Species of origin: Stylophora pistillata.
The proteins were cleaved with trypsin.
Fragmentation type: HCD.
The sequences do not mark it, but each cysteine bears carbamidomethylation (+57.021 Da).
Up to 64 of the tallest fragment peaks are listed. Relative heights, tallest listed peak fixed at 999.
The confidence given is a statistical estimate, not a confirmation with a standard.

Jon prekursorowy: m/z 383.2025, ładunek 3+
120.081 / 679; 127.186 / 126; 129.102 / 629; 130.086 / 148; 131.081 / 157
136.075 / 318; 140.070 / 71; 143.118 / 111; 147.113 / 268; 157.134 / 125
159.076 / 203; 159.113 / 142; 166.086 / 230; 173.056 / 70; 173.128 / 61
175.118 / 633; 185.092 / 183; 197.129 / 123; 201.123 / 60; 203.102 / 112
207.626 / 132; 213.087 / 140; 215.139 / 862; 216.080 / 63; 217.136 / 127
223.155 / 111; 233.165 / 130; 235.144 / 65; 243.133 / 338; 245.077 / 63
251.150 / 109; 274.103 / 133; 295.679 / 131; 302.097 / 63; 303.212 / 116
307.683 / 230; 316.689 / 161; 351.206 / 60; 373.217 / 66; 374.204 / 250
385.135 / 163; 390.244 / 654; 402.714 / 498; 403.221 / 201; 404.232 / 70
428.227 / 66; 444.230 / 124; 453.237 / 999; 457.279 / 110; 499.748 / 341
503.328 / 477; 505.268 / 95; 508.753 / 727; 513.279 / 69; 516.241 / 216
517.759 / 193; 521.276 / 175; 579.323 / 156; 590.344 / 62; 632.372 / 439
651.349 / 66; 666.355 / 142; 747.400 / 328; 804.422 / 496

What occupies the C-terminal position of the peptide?
Residue: arginine (R).

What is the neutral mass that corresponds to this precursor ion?
1146.586 Da, found by subtracting 1.00728 from the m/z and multiplying the difference by 3.

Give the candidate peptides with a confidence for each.
IETGDELSKR
Est. probability: 99%
Alternatives: none

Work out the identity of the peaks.
y1 +R = 175.12 | y2 +K = 303.21 | y3 +S = 390.24 | y4 +L = 503.33 | y5 +E = 632.37 | y5++ = 316.69 | y6 +D = 747.40 | y6++ = 374.20 | y7 +G = 804.42 | y7++ = 402.71 | y8++ +T = 453.24 | y9++ +E = 517.76 | b2 +IE = 243.13 | y3-NH3 = 373.22 | y5-H2O++ = 307.68 | y8-H2O++ = 444.23 | y9-H2O++ = 508.75 | a2 = 215.14 | internal-TG-CO = 131.08 | internal-TG = 159.08 | internal-GD = 173.06 | internal-LS-CO = 173.13 | internal-LS = 201.12 | internal-DE = 245.08 | internal-TGD = 274.10 | internal-GDE = 302.10

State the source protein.
Coactosin-like protein (COTL1, A0A2B4SSA2), residues 63 to 72.